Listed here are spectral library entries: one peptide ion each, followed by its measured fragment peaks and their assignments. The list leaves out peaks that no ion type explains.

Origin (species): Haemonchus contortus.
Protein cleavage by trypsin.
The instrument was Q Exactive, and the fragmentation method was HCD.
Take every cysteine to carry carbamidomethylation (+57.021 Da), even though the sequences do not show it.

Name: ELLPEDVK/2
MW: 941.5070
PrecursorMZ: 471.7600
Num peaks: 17
102.055 9 a1+
129.102 31 y1-H2O+
130.086 16 y1-NH3+
147.113 38 y1+
215.139 79 a2+
225.123 12 b2-H2O+
229.154 17 y2-NH3+
243.134 23 b2+
246.181 45 y2+
294.155 9 y5++
342.129 100 int PED
361.208 17 y3+
441.198 19 int PEDV
455.210 8 int LPED
490.249 10 y4+
587.303 63 y5+
700.387 8 y6+
How sure: 0.99